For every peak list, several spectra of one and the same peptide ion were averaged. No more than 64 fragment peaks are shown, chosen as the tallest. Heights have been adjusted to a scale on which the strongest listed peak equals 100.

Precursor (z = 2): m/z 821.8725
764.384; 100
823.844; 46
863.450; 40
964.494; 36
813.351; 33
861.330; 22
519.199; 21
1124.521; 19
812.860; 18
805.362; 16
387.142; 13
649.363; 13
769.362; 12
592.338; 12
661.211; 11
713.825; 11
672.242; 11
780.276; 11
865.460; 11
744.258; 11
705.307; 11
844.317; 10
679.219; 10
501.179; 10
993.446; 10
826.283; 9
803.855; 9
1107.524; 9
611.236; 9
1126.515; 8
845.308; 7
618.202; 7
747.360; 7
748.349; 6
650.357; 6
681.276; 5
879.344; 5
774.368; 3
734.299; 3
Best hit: ESSTNC(+57.02)TVN(+0.98)GFNIAK (firm)
Formula: C67H107N19O27S
Share of listed intensity explained: 69%
Cleavages seen: 7 of 14
Ions assigned:
ion	m/z
y7+	764.384
y8+	863.450
y9+	964.494
precursor-NH3++	813.351
b8-H2O+	861.330
b5+	519.199
y10+	1124.521
precursor-H2O++	812.860
b4-H2O+	387.142
y6+	649.363
y5+	592.338
b6-H2O+	661.211
y13++	713.825
b7+	780.276
y13-NH3++	705.307
b6+	679.219
b5-H2O+	501.179
y10-NH3+	1107.524
y7-NH3+	747.360
y14-H2O++	748.349
y6+ isotope	650.357
b8+	879.344

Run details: This one is from Zea mays. Fragmentation was done with CID.